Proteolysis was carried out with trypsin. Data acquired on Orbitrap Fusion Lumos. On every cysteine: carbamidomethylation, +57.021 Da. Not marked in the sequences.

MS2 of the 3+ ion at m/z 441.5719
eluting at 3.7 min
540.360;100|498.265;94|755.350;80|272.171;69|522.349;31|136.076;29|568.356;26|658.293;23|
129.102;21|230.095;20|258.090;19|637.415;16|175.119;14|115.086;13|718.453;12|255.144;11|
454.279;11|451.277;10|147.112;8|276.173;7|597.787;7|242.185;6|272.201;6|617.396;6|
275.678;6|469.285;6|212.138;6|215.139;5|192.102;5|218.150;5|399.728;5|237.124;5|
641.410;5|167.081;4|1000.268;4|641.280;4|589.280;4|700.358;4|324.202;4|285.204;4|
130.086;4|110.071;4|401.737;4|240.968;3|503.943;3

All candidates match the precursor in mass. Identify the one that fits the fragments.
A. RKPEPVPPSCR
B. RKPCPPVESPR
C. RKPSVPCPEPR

Select C (RKPSVPCPEPR). Matching the b and y ions to the spectrum gives 2 for A, 3 for B and 8 for C.

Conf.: 99%
Fragment assignments:
175.119,y1
272.171,y2
498.265,y4
658.293,y5
755.350,y6
285.204,b2
469.285,b4
568.356,b5
255.144,y2-NH3
192.102,y3-H2O++
451.277,b4-H2O
275.678,b5-H2O++
324.202,b6-H2O++
540.360,a5
230.095,PC-CO internal
258.090,PC internal